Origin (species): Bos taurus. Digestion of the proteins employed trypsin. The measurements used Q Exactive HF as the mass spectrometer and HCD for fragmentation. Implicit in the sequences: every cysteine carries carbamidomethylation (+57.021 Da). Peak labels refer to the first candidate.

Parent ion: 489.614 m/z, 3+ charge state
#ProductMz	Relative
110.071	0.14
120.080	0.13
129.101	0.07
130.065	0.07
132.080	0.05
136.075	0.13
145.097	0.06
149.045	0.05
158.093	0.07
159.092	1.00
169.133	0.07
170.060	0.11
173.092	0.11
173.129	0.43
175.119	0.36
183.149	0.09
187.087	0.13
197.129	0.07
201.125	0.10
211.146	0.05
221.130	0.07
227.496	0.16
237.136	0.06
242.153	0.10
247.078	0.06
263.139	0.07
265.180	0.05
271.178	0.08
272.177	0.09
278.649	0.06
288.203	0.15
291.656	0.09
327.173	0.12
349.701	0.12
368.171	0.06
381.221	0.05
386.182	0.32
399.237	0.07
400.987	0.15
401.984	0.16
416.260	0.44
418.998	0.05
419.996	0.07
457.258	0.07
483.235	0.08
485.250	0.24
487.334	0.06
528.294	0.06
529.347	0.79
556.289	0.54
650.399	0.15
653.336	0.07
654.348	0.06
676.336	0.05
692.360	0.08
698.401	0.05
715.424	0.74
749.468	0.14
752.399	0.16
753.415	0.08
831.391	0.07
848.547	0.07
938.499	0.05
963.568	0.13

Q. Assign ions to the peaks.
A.
- y1 +R, 175.119
- y2 +L, 288.203
- y3 +Q, 416.260
- y4 +L, 529.347
- y4++, 265.180
- y5 +W, 715.424
- b3 +FTH, 386.182
- b4 +V, 485.250
- b5 +A, 556.289
- b5++, 278.649
- b6 +P, 653.336
- b6++, 327.173
- b7 +V, 752.399
- b8 +W, 938.499
- y1-NH3, 158.093
- y2-NH3, 271.178
- y3-NH3, 399.237
- y5-NH3, 698.401
- y5-NH3++, 349.701
- b3-H2O, 368.171
- a2, 221.130
- a4, 457.258
- a5, 528.294
- internal-PV-CO, 169.133
- internal-PV, 197.129
- internal-HV, 237.136
- imm. H, 110.071
- imm. F, 120.080
- imm. W, 159.092

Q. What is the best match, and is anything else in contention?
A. FTHVAPVWLQLR - near certain
Further peaks fit a co-eluting peptide: TVTAMDVVYALKR, 3+, precursor 489.61. Ions: b2 201.125, y4 487.334, y5 650.399, y6 749.468, y8 963.568